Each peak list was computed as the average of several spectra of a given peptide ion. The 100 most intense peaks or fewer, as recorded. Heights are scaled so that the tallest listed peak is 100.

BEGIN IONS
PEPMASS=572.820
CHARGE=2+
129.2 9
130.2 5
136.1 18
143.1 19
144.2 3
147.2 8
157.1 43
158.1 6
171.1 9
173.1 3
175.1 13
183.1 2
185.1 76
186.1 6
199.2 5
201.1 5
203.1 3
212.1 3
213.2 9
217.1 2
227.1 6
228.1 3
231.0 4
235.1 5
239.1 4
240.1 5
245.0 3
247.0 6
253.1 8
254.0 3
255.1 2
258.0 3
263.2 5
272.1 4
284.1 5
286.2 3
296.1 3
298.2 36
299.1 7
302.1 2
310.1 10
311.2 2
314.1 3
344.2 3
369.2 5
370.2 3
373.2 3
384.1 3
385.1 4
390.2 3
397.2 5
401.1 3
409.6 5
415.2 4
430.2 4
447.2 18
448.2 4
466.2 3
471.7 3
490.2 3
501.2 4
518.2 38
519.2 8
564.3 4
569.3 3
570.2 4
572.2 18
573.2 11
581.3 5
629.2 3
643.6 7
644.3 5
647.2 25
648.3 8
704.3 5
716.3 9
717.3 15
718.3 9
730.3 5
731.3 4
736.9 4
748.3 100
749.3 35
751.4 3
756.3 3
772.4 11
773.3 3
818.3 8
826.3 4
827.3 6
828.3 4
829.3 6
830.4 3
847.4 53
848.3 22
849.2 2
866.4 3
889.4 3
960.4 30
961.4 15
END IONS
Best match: ALLVTEAGTNR (prob. 0.99)
Formula: C48H85N15O17
Explained intensity: 57%
Backbone bonds with an ion: 8 of 10
Matched peaks:
175.1,y1
390.2,y3
447.2,y4
518.2,y5
647.2,y6
748.3,y7
847.4,y8
960.4,y9
185.1,b2
298.2,b3
397.2,b4
272.1,y2-NH3
373.2,y3-NH3
430.2,y4-NH3
501.2,y5-NH3
730.3,y7-H2O
157.1,a2 or y1-H2O
448.2,y4 13C
519.2,y5 13C
648.3,y6 13C
749.3,y7 13C
848.3,y8 13C
961.4,y9 13C

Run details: The sample derives from Zea mays. Fragmentation = HCD. Fragment tolerance: 0.5 m/z.